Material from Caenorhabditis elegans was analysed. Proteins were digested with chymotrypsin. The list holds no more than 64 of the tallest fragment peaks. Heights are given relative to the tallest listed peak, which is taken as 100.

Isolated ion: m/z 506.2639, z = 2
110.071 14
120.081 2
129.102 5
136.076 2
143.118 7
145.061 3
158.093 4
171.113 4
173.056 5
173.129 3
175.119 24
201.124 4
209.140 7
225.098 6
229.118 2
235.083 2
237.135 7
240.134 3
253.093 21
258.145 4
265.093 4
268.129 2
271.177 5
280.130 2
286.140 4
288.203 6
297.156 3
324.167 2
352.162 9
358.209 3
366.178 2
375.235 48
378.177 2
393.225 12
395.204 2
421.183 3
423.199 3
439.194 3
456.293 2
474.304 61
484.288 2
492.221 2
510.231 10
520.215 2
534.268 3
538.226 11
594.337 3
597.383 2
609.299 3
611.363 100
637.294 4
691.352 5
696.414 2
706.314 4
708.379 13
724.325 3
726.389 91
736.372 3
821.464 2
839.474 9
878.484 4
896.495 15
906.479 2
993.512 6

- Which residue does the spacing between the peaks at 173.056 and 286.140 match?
  Subtraction gives 113.084, which matches the residue mass of leucine or isoleucine (L/I) (113.084).

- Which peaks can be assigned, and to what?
  imm H 110.071
int. GI-CO 143.118
a2 145.061
y1-NH3 158.093
int. GI 171.113
b2 173.056
int. SI-CO 173.129
y1 175.119
int. SI 201.124
int. HV-CO 209.140
int. DH-CO 225.098
int. ID 229.118
int. HV 237.135
int. DH 253.093
a3 258.145
b3-H2O 268.129
y2-NH3 271.177
b3 286.140
y2 288.203
int. HVS 324.167
int. DHV 352.162
y3-NH3 358.209
int. IDH 366.178
y3 375.235
int. GIDH 423.199
int. DHVS 439.194
y4-H2O 456.293
y4 474.304
a5 510.231
b5-H2O 520.215
b5 538.226
y5-NH3 594.337
a6 609.299
y5 611.363
b6 637.294
b7-H2O 706.314
y6-H2O 708.379
b7 724.325
y6 726.389
y7-H2O 821.464
y7 839.474
y8-H2O 878.484
y8 896.495

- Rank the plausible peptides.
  {"DGIDHVSIR": "99%"}

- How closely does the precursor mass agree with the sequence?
  With a calculated m/z of 506.2645, the error comes to -1.2 ppm.